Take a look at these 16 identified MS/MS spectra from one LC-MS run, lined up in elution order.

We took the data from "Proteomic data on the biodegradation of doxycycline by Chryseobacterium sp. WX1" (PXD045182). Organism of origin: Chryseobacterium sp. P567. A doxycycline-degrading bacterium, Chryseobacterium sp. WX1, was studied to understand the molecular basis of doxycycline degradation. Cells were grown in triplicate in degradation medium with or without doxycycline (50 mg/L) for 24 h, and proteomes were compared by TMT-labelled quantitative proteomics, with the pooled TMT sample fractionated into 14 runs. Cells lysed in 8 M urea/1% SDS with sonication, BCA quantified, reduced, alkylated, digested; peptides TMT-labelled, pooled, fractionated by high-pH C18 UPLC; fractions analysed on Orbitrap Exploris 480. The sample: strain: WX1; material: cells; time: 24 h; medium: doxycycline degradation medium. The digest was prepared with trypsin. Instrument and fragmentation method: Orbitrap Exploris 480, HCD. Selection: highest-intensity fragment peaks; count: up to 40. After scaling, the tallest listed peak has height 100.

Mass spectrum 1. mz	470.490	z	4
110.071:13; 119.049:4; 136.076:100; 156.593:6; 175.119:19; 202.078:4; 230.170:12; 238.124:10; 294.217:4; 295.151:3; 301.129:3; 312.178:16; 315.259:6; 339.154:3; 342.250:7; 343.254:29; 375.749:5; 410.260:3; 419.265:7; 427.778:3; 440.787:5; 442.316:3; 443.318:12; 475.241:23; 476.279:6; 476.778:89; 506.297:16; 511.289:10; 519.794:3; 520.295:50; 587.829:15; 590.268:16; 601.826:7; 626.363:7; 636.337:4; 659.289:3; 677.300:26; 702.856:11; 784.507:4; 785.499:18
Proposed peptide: [+229.1629]-K[+229.1629]YSDSYSDYHR
Confidence in the match: 99%
What each peak is: 110.071 = imm H | 136.076 = imm Y | 156.593 = y(2)^2 | 175.119 = y(1) | 230.170 = whole tag | 238.124 = y(3)^2 | 294.217 = b(1)^2 | 295.151 = y(2)-17 | 301.129 = int(YH) | 312.178 = y(2) | 339.154 = y(5)^2 | 375.749 = b(2)^2 | 410.260 = b(3)-18^2 | 419.265 = b(3)^2 | 475.241 = y(3) | 476.778 = b(4)^2 | 511.289 = b(5)-18^2 | 520.295 = b(5)^2 | 590.268 = y(4) | 601.826 = b(6)^2 | 636.337 = b(7)-18^2 | 659.289 = y(5)-18 | 677.300 = y(5) | 702.856 = b(8)^2

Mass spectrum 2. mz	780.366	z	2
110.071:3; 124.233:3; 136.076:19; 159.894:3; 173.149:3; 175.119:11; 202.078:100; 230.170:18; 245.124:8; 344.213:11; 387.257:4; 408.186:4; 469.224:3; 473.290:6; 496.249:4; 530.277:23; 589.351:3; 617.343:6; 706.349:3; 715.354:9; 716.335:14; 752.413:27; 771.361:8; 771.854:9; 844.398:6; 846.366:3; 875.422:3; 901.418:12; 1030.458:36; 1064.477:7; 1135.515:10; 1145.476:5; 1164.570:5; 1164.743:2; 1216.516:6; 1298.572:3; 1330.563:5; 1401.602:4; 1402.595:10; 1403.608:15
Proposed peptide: [+229.1629]-NADGQEGYAYSR
Confidence in the match: 99%
What each peak is: 136.076 = imm Y | 175.119 = y(1) | 230.170 = whole tag | 245.124 = y(2)-17 | 344.213 = b(1) | 387.257 = a(2) | 408.186 = y(3)-17 | 496.249 = y(4) | 530.277 = b(3) | 715.354 = b(5) | 716.335 = y(6) | 771.361 = prec-18^2 | 771.854 = prec-17^2 | 844.398 = b(6) | 901.418 = b(7) | 1030.458 = y(9) | 1064.477 = b(8) | 1135.515 = b(9) | 1145.476 = y(10) | 1216.516 = y(11) | 1298.572 = b(10)

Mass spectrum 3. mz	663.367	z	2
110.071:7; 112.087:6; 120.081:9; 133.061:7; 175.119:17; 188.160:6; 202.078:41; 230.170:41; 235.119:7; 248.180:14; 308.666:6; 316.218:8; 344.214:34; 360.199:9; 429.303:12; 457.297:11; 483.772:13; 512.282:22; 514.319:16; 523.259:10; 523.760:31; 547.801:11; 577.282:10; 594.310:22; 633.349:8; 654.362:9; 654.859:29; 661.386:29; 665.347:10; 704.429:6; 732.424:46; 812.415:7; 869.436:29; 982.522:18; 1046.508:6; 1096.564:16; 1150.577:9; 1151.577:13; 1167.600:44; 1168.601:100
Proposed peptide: [+229.1629]-NLGFAPHGAGR
Confidence in the match: 99%
What each peak is: 110.071 = imm H | 112.087 = imm R-17 | 120.081 = imm F | 175.119 = y(1) | 230.170 = whole tag | 235.119 = int(PH) | 316.218 = a(1) | 344.214 = b(1) | 360.199 = y(4) | 429.303 = a(2) | 457.297 = b(2) | 483.772 = b(7)^2 | 512.282 = b(8)^2 | 514.319 = b(3) | 547.801 = b(9)^2 | 577.282 = y(6)-17 | 594.310 = y(6) | 654.362 = prec-18^2 | 654.859 = prec-17^2 | 661.386 = b(4) | 665.347 = y(7) | 704.429 = a(5) | 732.424 = b(5) | 812.415 = y(8) | 869.436 = y(9) | 982.522 = y(10)

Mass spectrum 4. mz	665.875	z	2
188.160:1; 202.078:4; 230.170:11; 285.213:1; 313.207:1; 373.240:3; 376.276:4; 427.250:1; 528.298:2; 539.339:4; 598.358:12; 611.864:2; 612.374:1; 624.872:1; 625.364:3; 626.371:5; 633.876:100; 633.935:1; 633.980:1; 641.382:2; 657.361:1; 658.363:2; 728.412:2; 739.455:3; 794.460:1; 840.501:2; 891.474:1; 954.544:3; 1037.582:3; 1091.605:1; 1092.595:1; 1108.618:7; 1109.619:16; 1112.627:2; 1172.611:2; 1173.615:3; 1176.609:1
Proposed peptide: [+229.1629]-M[+15.9949]NTLSYK[+229.1629]
Confidence in the match: 90%
What each peak is: 230.170 = whole tag | 376.276 = y(1) | 427.250 = b(2)-64 | 528.298 = b(3)-64 | 539.339 = y(2) | 626.371 = y(3) | 633.876 = prec-64^2 | 641.382 = b(4)-64 | 657.361 = prec-17^2 | 728.412 = b(5)-64 | 739.455 = y(4) | 840.501 = y(5) | 891.474 = b(6)-64 | 954.544 = y(6)

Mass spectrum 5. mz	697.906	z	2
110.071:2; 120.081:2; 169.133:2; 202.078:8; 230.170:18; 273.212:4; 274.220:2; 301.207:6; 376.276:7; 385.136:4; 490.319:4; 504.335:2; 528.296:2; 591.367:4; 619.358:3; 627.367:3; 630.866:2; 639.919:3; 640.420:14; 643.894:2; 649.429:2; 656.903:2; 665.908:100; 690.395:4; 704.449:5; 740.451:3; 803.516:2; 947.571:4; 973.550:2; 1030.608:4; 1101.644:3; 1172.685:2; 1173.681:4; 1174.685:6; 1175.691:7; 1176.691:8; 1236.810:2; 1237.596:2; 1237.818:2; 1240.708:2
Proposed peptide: [+229.1629]-AM[+15.9949]GSVLTNK[+229.1629]
Confidence in the match: 90%
What each peak is: 230.170 = whole tag | 273.212 = a(1) | 301.207 = b(1) | 376.276 = y(1) | 490.319 = y(2) | 528.296 = b(4)-64 | 591.367 = y(3) | 627.367 = b(5)-64 | 665.908 = prec-64^2 | 704.449 = y(4) | 740.451 = b(6)-64 | 803.516 = y(5) | 947.571 = y(7) | 1030.608 = y(8)-64

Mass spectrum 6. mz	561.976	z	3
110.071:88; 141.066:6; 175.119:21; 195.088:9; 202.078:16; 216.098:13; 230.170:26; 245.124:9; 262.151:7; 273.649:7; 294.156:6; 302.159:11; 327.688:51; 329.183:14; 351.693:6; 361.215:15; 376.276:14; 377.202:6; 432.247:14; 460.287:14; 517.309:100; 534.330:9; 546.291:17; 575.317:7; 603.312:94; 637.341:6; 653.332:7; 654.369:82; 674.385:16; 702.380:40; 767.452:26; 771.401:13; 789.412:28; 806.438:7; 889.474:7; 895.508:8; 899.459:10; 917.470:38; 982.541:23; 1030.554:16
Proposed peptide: [+229.1629]-MANGVSQLHGVVSR
Confidence in the match: 99%
What each peak is: 110.071 = imm H | 175.119 = y(1) | 195.088 = int(HG) | 216.098 = int(SQ) | 230.170 = whole tag | 245.124 = y(2)-17 | 262.151 = y(2) | 294.156 = int(HGV) | 327.688 = y(6)^2 | 329.183 = int(SQL) | 361.215 = b(1) | 432.247 = b(2) | 460.287 = y(4) | 517.309 = y(5) | 546.291 = b(3) | 575.317 = a(4) | 603.312 = b(4) | 637.341 = y(6)-17 | 654.369 = y(6) | 674.385 = a(5) | 702.380 = b(5) | 767.452 = y(7) | 771.401 = b(6)-18 | 789.412 = b(6) | 889.474 = a(7) | 895.508 = y(8) | 899.459 = b(7)-18 | 917.470 = b(7) | 982.541 = y(9) | 1030.554 = b(8)

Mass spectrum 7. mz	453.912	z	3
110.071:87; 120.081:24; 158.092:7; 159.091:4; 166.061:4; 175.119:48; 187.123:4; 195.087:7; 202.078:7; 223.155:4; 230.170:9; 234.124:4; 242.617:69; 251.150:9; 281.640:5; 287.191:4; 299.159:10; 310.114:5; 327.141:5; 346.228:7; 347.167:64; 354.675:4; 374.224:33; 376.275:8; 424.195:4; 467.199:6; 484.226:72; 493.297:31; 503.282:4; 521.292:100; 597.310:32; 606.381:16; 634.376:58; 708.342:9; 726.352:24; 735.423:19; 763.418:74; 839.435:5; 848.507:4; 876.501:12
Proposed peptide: [+229.1629]-GSFLELHGDR
Confidence in the match: 99%
What each peak is: 110.071 = imm H | 120.081 = imm F | 158.092 = y(1)-17 | 175.119 = y(1) | 195.087 = int(HG) | 223.155 = int(LH-28) | 230.170 = whole tag | 242.617 = y(4)^2 | 251.150 = int(LH) | 287.191 = b(1) | 299.159 = y(5)^2 | 310.114 = int(HGD) | 346.228 = a(2) | 347.167 = y(3) | 354.675 = y(6)-18^2 | 374.224 = b(2) | 467.199 = y(4)-17 | 484.226 = y(4) | 493.297 = a(3) | 503.282 = b(3)-18 | 521.292 = b(3) | 597.310 = y(5) | 606.381 = a(4) | 634.376 = b(4) | 708.342 = y(6)-18 | 726.352 = y(6) | 735.423 = a(5) | 763.418 = b(5) | 839.435 = y(7) | 848.507 = a(6) | 876.501 = b(6)

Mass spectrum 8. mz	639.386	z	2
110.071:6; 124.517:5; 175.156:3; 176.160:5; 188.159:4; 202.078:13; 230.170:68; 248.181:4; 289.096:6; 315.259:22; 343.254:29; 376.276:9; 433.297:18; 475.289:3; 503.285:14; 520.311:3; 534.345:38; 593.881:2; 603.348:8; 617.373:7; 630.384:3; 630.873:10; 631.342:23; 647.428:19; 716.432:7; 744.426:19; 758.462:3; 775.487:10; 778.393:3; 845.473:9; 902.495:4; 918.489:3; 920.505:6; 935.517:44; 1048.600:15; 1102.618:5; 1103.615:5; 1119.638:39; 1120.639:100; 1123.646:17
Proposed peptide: [+229.1629]-IC[+57.0215]QITGK[+229.1629]
Confidence in the match: 99%
What each peak is: 230.170 = whole tag | 289.096 = int(C[+57.0215]Q) | 315.259 = a(1) | 343.254 = b(1) | 376.276 = y(1) | 433.297 = y(2) | 475.289 = a(2) | 503.285 = b(2) | 534.345 = y(3) | 603.348 = a(3) | 630.384 = prec-18^2 | 630.873 = prec-17^2 | 631.342 = b(3) | 647.428 = y(4) | 716.432 = a(4) | 744.426 = b(4) | 758.462 = y(5)-17 | 775.487 = y(5) | 845.473 = b(5) | 902.495 = b(6) | 918.489 = y(6)-17 | 935.517 = y(6)

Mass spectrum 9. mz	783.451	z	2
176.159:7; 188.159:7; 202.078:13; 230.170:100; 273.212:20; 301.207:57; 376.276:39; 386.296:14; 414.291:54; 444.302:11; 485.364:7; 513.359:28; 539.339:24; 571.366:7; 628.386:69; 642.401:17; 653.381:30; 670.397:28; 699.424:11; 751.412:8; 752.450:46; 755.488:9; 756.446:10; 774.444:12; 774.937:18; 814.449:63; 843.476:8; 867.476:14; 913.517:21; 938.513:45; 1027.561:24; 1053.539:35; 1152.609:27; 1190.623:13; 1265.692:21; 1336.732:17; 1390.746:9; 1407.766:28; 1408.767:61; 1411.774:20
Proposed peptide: [+229.1629]-ALVDADVNYK[+229.1629]
Confidence in the match: 99%
What each peak is: 230.170 = whole tag | 273.212 = a(1) | 301.207 = b(1) | 376.276 = y(1) | 386.296 = a(2) | 414.291 = b(2) | 485.364 = a(3) | 513.359 = b(3) | 539.339 = y(2) | 628.386 = b(4) | 653.381 = y(3) | 699.424 = b(5) | 752.450 = y(4) | 774.444 = prec-18^2 | 774.937 = prec-17^2 | 814.449 = b(6) | 867.476 = y(5) | 913.517 = b(7) | 938.513 = y(6) | 1027.561 = b(8) | 1053.539 = y(7) | 1152.609 = y(8) | 1190.623 = b(9) | 1265.692 = y(9)

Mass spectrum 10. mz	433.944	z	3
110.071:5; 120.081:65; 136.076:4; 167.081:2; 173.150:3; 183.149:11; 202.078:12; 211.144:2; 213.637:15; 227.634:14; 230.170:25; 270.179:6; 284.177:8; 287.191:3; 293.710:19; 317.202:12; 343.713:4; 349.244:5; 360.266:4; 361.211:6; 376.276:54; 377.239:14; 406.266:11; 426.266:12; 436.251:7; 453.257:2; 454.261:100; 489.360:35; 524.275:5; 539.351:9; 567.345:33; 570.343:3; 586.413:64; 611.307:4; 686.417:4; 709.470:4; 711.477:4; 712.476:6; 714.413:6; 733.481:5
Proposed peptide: [+229.1629]-SHLFPLK[+229.1629]
Confidence in the match: 99%
What each peak is: 110.071 = imm H | 120.081 = imm F | 183.149 = int(PL-28) | 211.144 = int(PL) | 227.634 = b(2)^2 | 230.170 = whole tag | 284.177 = b(3)^2 | 293.710 = y(3)^2 | 317.202 = b(1) | 376.276 = y(1) | 426.266 = a(2) | 436.251 = b(2)-18 | 454.261 = b(2) | 489.360 = y(2) | 539.351 = a(3) | 567.345 = b(3) | 586.413 = y(3) | 686.417 = a(4) | 714.413 = b(4) | 733.481 = y(4)

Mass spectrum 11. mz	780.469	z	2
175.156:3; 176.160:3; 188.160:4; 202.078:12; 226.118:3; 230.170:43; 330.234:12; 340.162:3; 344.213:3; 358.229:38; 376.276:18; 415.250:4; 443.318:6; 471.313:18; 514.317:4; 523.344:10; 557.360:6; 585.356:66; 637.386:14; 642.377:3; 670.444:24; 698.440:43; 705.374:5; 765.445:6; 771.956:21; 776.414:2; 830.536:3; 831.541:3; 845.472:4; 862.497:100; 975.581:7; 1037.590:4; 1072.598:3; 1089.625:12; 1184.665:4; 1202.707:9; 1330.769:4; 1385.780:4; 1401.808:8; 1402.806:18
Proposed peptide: [+229.1629]-QINIPQNFK[+229.1629]
Confidence in the match: 99%
What each peak is: 226.118 = int(PQ) | 230.170 = whole tag | 330.234 = a(1) | 340.162 = int(PQN) | 358.229 = b(1) | 376.276 = y(1) | 443.318 = a(2) | 471.313 = b(2) | 523.344 = y(2) | 557.360 = a(3) | 585.356 = b(3) | 637.386 = y(3) | 670.444 = a(4) | 698.440 = b(4) | 765.445 = y(4) | 771.956 = prec-17^2 | 845.472 = y(5)-17 | 862.497 = y(5) | 975.581 = y(6) | 1037.590 = b(7) | 1072.598 = y(7)-17 | 1089.625 = y(7) | 1184.665 = b(8) | 1202.707 = y(8)

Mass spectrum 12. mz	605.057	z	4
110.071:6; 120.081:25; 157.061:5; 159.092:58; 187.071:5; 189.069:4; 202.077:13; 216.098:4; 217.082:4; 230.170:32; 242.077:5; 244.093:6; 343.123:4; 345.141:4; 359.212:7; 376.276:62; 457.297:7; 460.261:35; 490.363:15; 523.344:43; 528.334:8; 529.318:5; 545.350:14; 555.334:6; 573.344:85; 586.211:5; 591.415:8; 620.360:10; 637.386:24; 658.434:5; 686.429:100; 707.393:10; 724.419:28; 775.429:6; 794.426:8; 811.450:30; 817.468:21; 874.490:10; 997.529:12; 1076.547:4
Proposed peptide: [+229.1629]-ETILMGSDTGGEWSSNFK[+229.1629]
Confidence in the match: 99%
What each peak is: 120.081 = imm F | 159.092 = imm W | 187.071 = int(GE) | 189.069 = int(MG) | 216.098 = int(TGG) | 217.082 = int(DT) | 230.170 = whole tag | 244.093 = int(GGE) | 345.141 = int(TGGE) | 359.212 = b(1) | 376.276 = y(1) | 460.261 = b(2) | 523.344 = y(2) | 545.350 = a(3) | 555.334 = b(3)-18 | 573.344 = b(3) | 620.360 = y(3)-17 | 637.386 = y(3) | 658.434 = a(4) | 686.429 = b(4) | 707.393 = y(4)-17 | 724.419 = y(4) | 794.426 = y(5)-17 | 811.450 = y(5) | 817.468 = b(5) | 874.490 = b(6) | 997.529 = y(6) | 1076.547 = b(8)

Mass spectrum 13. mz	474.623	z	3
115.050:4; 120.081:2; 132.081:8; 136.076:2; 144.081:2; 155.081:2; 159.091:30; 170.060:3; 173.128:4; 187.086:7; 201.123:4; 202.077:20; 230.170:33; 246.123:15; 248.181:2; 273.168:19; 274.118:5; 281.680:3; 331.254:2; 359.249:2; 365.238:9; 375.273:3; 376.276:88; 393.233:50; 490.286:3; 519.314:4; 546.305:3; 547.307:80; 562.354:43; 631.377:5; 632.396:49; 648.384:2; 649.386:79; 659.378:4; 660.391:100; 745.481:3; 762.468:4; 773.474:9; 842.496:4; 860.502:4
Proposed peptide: [+229.1629]-YPGLISWK[+229.1629]
Confidence in the match: 99%
What each peak is: 136.076 = imm Y | 155.081 = int(PG) | 159.091 = imm W | 173.128 = int(IS-28) | 201.123 = int(IS) | 230.170 = whole tag | 246.123 = int(SW-28) | 273.168 = y(2)-17^2 | 274.118 = int(SW) | 281.680 = y(2)^2 | 359.249 = y(1)-17 | 365.238 = a(1) | 376.276 = y(1) | 393.233 = b(1) | 490.286 = b(2) | 519.314 = a(3) | 547.307 = b(3) | 562.354 = y(2) | 631.377 = y(3)-18 | 632.396 = a(4) | 649.386 = y(3) | 660.391 = b(4) | 745.481 = a(5) | 762.468 = y(4) | 773.474 = b(5) | 842.496 = b(6)-18 | 860.502 = b(6)

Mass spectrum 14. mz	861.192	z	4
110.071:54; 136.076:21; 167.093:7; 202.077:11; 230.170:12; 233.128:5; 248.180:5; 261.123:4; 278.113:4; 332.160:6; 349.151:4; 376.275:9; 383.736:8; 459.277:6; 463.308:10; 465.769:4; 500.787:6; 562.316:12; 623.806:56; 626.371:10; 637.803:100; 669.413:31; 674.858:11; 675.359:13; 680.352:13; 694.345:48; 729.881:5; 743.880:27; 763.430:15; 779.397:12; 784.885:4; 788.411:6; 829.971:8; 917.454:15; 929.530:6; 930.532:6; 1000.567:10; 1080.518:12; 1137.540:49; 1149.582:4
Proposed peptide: [+229.1629]-QTPLPYAYNALEGNIDAQTM[+15.9949]EIHYSK[+229.1629]
Confidence in the match: 90%
What each peak is: 110.071 = imm H | 136.076 = imm Y | 230.170 = whole tag | 332.160 = int(PYA) | 349.151 = int(AYN) | 376.275 = y(1) | 459.277 = b(2) | 463.308 = y(2) | 626.371 = y(3) | 669.413 = b(4) | 763.430 = y(4) | 917.454 = y(14)-18^2 | 929.530 = b(6) | 930.532 = b(6) M+1 | 1000.567 = b(7)

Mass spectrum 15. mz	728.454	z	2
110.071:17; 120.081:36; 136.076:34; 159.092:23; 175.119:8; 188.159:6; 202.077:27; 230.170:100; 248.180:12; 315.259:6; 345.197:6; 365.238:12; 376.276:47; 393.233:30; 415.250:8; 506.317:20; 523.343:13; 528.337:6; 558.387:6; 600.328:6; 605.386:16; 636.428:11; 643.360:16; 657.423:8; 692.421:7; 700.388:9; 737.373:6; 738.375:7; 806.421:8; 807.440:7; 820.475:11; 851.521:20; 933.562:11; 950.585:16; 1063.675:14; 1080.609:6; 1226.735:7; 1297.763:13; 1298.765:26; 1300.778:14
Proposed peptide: [+229.1629]-YIVSQLFK[+229.1629]
Confidence in the match: 99%
What each peak is: 120.081 = imm F | 136.076 = imm Y | 230.170 = whole tag | 365.238 = a(1) | 376.276 = y(1) | 393.233 = b(1) | 506.317 = b(2) | 523.343 = y(2) | 605.386 = b(3) | 636.428 = y(3) | 692.421 = b(4) | 820.475 = b(5) | 851.521 = y(5) | 933.562 = b(6) | 950.585 = y(6) | 1063.675 = y(7)

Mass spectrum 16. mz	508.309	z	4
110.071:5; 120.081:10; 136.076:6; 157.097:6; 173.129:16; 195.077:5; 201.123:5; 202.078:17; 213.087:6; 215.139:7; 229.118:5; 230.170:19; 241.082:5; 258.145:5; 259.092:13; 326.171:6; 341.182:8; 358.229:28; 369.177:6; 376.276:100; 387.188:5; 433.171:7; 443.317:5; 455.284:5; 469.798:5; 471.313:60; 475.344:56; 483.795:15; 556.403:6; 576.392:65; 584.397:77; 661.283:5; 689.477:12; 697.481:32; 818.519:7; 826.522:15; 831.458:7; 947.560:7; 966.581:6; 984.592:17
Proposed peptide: [+229.1629]-QLLIETGVEEITVK[+229.1629]
Confidence in the match: 99%
What each peak is: 157.097 = int(GV) | 173.129 = int(TV-28) | 201.123 = int(TV) | 215.139 = int(IT) | 229.118 = int(VE) | 230.170 = whole tag | 241.082 = int(EE-18) | 258.145 = int(TGV) | 259.092 = int(EE) | 358.229 = b(1) | 376.276 = y(1) | 387.188 = int(ETGV) | 443.317 = a(2) | 471.313 = b(2) | 475.344 = y(2) | 556.403 = a(3) | 576.392 = y(3) | 584.397 = b(3) | 689.477 = y(4) | 697.481 = b(4) | 818.519 = y(5) | 826.522 = b(5) | 947.560 = y(6) | 966.581 = b(7)-18 | 984.592 = b(7)